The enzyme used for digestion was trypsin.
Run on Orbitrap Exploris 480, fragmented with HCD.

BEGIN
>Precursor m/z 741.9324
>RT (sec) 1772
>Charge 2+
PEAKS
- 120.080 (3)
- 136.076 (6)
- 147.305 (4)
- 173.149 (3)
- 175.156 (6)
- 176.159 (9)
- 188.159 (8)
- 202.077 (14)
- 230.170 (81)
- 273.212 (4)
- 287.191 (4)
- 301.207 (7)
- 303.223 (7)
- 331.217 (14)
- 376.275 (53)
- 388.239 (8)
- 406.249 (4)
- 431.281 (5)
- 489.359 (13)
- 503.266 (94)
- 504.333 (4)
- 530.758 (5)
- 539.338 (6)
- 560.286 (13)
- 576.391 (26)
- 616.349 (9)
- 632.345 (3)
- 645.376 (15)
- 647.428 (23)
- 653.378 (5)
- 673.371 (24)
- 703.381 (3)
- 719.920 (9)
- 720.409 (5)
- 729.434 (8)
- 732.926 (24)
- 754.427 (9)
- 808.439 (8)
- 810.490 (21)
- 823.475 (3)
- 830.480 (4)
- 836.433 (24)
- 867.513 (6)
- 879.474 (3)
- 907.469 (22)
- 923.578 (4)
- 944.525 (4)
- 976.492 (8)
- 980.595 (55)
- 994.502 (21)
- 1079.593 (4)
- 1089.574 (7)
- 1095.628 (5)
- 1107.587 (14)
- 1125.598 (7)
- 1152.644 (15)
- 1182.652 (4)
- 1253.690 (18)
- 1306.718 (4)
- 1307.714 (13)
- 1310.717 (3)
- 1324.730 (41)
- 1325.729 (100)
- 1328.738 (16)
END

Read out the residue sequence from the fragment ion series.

The neutral mass calculated from the precursor m/z 741.9324 and charge 2+ is 1481.850 Da.

y ladder (C-terminus first), start = water + proton (19.018):
y1 376.275: +357.257 = K(+229.16)
y2 489.359: +113.084 = L/I
y3 576.391: +87.032 = S
y4 647.428: +71.037 = A
y5 810.490: +163.062 = Y
y6 923.578: +113.088 = L/I
y7 980.595: +57.017 = G
y8 1095.628: +115.033 = D
y9 1152.644: +57.016 = G
Subtracting the last y ion from MH+: 330.21 = T with the terminal +229.16

In the b series, reading runs from the N-terminus and begins at a proton (1.007):
b1 331.217: +330.210 = T with the terminal +229.16
b2 388.239: +57.022 = G
b3 503.266: +115.027 = D
b4 560.286: +57.020 = G
b5 673.371: +113.085 = L/I
b6 836.433: +163.062 = Y
b7 907.469: +71.036 = A
b8 994.502: +87.033 = S
b9 1107.587: +113.085 = L/I
Subtract the last b ion from the whole peptide (MH+, less water): 357.26 = K(+229.16)

Answer: the peptide is [TMT6plex]-TGDGLYASIK[TMT6plex], with calculated mass 1481.850 Da. The masses do not tell L from I, so that choice is not read from the ladders.

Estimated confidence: 99%
Assignments: {"y_1": 376.275, "y_2": 489.359, "y_3": 576.391, "y_4": 647.428, "y_5": 810.490, "y_6": 923.578, "y_7": 980.595, "y_8": 1095.628, "y_9": 1152.644, "b_1": 331.217, "b_2": 388.239, "b_3": 503.266, "b_4": 560.286, "b_5": 673.371, "b_6": 836.433, "b_7": 907.469, "b_8": 994.502, "b_9": 1107.587, "b_8-H2O": 976.492, "b_9-H2O": 1089.574, "a_1": 303.223, "a_5": 645.376, "a_6": 808.439, "a_7": 879.474, "a_9": 1079.593, "prec-H2O^2+": 732.926, "immonium Y": 136.076, "tag ion": 230.170}